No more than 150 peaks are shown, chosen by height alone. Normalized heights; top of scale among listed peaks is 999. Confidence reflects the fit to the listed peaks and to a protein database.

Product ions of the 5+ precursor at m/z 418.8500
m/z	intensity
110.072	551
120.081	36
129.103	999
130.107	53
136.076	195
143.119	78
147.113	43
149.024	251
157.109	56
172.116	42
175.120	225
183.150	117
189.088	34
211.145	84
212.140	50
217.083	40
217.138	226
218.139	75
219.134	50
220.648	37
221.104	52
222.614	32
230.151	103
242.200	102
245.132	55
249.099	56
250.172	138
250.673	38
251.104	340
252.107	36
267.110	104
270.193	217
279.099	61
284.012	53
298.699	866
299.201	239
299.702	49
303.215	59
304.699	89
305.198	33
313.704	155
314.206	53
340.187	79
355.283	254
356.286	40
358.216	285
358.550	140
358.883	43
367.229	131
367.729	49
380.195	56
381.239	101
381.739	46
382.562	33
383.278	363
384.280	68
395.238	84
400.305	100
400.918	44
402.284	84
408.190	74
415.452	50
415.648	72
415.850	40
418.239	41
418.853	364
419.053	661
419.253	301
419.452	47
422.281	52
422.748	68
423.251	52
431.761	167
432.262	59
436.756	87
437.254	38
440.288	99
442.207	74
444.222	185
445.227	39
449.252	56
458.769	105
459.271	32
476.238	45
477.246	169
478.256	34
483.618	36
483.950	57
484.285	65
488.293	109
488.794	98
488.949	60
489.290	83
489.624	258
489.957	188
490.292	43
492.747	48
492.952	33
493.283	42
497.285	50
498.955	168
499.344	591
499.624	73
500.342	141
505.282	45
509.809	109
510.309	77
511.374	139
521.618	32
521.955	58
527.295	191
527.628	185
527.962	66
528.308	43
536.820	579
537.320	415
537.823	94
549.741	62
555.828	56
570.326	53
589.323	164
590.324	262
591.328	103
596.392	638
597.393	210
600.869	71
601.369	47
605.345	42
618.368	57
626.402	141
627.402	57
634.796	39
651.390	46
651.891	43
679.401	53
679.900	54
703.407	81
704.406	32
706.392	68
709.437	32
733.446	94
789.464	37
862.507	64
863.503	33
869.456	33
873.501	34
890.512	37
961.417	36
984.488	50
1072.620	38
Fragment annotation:
* 298.699 = y5++
* 419.053 = precursor^5 isotope
* 596.392 = y5
* 536.820 = y9++
* 110.072 = imm. H
* 537.320 = y9++ isotope
* 418.853 = precursor^5
* 383.278 = b3
* 251.104 = internal DY-CO
* 419.253 = precursor^5 2nd isotope
* 358.216 = y9+++
* 355.283 = a3
* 299.201 = y5++ isotope
* 175.120 = y1
* 270.193 = b2
* 597.393 = y5 isotope
* 136.076 = imm. Y
* 527.295 = y13+++
* 527.628 = y13+++ isotope
* 477.246 = internal PLEH
* 498.955 = b12+++
* 313.704 = b5++
* 626.402 = b5
* 358.550 = y9+++ isotope
* 511.374 = b4
* 250.172 = y4++
* 367.229 = y6++
* 183.150 = internal PL-CO
* 509.809 = b8++
* 488.293 = y8++
* 267.110 = internal EH
* 230.151 = internal TK
* 242.200 = a2
* 440.288 = internal TKPL
* 488.794 = y8++ isotope
* 537.823 = y9++ 2nd isotope
* 733.446 = y6
* 304.699 = b5-H2O++
* 436.756 = b7-H2O++
* 395.238 = b6++
* 211.145 = internal PL
* 402.284 = y3
* 340.187 = internal PLE
* 510.309 = b8++ isotope
* 600.869 = y10++
* 422.748 = y7-H2O++
* 384.280 = b3 isotope
* 527.962 = y13+++ 2nd isotope
* 279.099 = internal DY
* 488.949 = y12+++
* 303.215 = y2
* 627.402 = b5 isotope
* 380.195 = internal LEH
* 249.099 = internal EH-H2O
* 157.109 = y1-H2O
* 679.900 = b11++ isotope
* 679.401 = b11++
* 314.206 = b5++ isotope
* 423.251 = y7-H2O++ isotope
* 422.281 = internal PPVK
* 212.140 = internal TK-H2O
* 367.729 = y6++ isotope
* 299.702 = y5++ 2nd isotope
* 419.452 = precursor^5 3rd isotope
* 601.369 = y10++ isotope
* 651.390 = y11++
* 400.918 = y10+++
* 528.308 = y9-NH3++
* 358.883 = y9+++ 2nd isotope
* 651.891 = y11++ isotope
* 356.286 = a3 isotope
* 250.673 = y4++ isotope
* 437.254 = b7-H2O++ isotope
* 890.512 = b7
* 789.464 = b6
* 252.107 = internal DY-CO isotope
* 305.198 = b5-H2O++ isotope
First choice: RILKDYTKPLEHPPVKR - 0.90
Molecular formula: C96H160N28O24 | Monoisotopic mass: 2089.2160 Da | Error: -1.2 ppm | Explained intensity: 63% | Protein match: tRNA-splicing endonuclease subunit Sen2 (TSEN2, Q8NCE0) | Organism: Homo sapiens | Stretches of unproven order: R1-I2, L10-E11

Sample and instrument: The sample analysed here came from Homo sapiens. Protease for the digest: trypsin. Fragmentation = HCD.